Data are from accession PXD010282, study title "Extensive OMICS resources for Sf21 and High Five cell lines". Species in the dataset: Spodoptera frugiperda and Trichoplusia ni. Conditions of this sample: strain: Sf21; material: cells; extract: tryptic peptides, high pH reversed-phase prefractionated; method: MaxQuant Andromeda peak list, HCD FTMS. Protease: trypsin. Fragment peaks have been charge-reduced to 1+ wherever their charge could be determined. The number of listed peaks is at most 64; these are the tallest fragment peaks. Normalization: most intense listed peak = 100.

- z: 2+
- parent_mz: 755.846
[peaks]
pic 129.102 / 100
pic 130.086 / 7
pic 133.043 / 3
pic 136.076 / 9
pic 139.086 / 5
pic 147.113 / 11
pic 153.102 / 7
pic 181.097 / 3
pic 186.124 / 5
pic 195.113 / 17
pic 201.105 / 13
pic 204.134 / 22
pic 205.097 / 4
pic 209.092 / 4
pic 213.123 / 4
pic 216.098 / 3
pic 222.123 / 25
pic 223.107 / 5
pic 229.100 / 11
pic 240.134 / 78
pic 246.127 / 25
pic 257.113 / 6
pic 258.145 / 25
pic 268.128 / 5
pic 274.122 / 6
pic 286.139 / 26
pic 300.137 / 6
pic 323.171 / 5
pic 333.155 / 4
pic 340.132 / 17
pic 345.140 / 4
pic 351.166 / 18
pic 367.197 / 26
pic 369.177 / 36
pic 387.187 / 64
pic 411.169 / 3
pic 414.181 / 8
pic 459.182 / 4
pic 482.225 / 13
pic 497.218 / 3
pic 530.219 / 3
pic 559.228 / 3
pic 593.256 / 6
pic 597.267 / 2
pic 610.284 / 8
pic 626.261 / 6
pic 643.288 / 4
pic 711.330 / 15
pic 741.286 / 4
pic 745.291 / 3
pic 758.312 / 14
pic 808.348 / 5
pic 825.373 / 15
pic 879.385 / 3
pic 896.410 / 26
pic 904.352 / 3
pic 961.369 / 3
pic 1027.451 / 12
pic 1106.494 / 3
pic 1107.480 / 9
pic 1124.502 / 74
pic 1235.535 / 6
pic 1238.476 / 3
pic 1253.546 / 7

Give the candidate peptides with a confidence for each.
EKEPMANTQDYGK, probability 0.99

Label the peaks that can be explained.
{"147.113": "y1+ +K", "204.134": "y2+ +G", "367.197": "y3+ +Y", "482.225": "y4+ +D", "610.284": "y5+ +Q", "711.330": "y6+ +T", "825.373": "y7+ +N", "896.410": "y8+ +A", "1027.451": "y9+ +M", "1124.502": "y10+ +P", "1253.546": "y11+ +E", "258.145": "b2+ +EK", "387.187": "b3+ +E", "129.102": "y1-H2O+", "130.086": "y1-NH3+", "186.124": "y2-H2O+", "593.256": "y5-NH3+", "808.348": "y7-NH3+", "879.385": "y8-NH3+", "1106.494": "y10-H2O+", "1107.480": "y10-NH3+", "1235.535": "y11-H2O+", "240.134": "b2-H2O+", "369.177": "b3-H2O+", "597.267": "b5-H2O+", "201.105": "internal PM-CO", "216.098": "internal NT", "229.100": "internal PM", "300.137": "internal PMA", "345.140": "internal TQD", "414.181": "internal PMAN", "459.182": "internal NTQD", "643.288": "internal PMANTQ", "136.076": "imm Y"}

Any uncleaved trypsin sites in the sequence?
The number of missed sites is 1: after K2.

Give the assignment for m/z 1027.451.
The peak at m/z 1027.451 belongs to y9+, i.e. the last 9 residues (MANTQDYGK), charge 1+.

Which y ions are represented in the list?
y1, y2, y3, y4, y5, y6, y7, y8, y9, y10 and y11.

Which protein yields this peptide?
Spectrin alpha chain isoform X1 (LOC118262349, A0A9R0DVP7, Spodoptera frugiperda), residues 912 to 924.